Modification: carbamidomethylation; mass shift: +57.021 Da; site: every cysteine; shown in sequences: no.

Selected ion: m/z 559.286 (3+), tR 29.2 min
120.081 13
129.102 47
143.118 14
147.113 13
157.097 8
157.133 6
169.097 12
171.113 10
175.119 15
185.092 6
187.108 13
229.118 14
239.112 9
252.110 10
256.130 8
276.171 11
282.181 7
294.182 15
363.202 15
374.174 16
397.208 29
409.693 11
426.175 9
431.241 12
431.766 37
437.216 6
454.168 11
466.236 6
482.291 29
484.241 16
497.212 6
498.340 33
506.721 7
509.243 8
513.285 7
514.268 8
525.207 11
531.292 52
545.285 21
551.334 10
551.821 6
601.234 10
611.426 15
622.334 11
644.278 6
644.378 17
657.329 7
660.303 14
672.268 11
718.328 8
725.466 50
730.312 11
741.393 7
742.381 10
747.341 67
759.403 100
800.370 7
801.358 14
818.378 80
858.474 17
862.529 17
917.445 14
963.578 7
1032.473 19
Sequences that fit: {"KFSPALDVASDNHFK": 0.99}
Modified residues: none
Intensity explained: 68%
Backbone bonds with an ion: 12 of 14
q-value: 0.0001
Protein match: Elongin-A (Eloa, Q8CB77)
Residues: 307-321
Measured neutral mass: 1674.836 Da
Residues the ladder does not order: K1-F2, P4-A5
Identified fragments: 147.113 is y1; 294.182 is y2; 431.241 is y3; 545.285 is y4; 660.303 is y5; 747.341 is y6; 374.174 is y6^2; 818.378 is y7; 409.693 is y7^2; 917.445 is y8; 1032.473 is y9; 657.329 is y12^2; 276.171 is b2; 363.202 is b3; 531.292 is b5; 644.378 is b6; 759.403 is b7; 858.474 is b8; 129.102 is y1-H2O; 730.312 is y6-NH3; 800.370 is y7-H2O; 801.358 is y7-NH3; 513.285 is b5-H2O; 514.268 is b5-NH3; 741.393 is b7-H2O; 742.381 is b7-NH3; 143.118 is int. VA-CO; 157.097 is int. SP-CO; 169.097 is int. PA; 171.113 is int. VA; 185.092 is int. SP; 229.118 is int. LD; 252.110 is int. NH; 256.130 is int. SPA; 282.181 is int. PAL; 397.208 is int. PALD; 454.168 is int. SDNH; 120.081 is imm(F)

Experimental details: The biological material was derived from Mus musculus. Experimental condition: strain: B16F10; material: cells; genotype: stable expression of TurboID-MFN2; extract: streptavidin pull-down of biotinylated proteins. Protein cleavage by trypsin. Spectra from Q Exactive, fragmentation method HCD.